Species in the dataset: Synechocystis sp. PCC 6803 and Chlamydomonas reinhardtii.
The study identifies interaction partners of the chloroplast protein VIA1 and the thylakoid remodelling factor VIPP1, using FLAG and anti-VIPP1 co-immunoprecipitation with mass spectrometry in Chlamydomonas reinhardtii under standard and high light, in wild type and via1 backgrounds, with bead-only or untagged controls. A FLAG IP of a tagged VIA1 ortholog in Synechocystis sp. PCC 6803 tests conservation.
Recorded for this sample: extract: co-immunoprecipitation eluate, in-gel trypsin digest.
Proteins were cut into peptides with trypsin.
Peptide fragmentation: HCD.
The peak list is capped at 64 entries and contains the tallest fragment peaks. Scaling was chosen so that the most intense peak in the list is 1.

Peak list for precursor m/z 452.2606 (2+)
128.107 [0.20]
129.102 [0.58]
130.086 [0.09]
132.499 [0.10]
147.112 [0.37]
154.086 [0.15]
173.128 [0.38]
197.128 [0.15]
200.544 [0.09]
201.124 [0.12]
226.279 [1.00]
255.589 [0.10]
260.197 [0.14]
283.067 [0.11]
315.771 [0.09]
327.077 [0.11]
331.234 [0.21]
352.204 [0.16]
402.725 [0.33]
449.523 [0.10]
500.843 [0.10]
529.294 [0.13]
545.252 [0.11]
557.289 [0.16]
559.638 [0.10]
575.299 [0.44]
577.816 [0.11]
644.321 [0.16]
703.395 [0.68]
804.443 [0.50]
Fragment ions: 147.112 y1 +K, 260.197 y2 +I, 331.234 y3 +A, 575.299 y5 +ED, 703.395 y6 +K, 352.204 y6++, 804.443 y7 +T, 402.725 y7++, 201.124 b2 +VT, 644.321 b6, 129.102 y1-H2O, 130.086 y1-NH3, 557.289 y5-H2O, 173.128 a2
Match: VTKEDAIK
Reliability: 0.99
Formula: C39H70N10O14; Matched intensity: 61%; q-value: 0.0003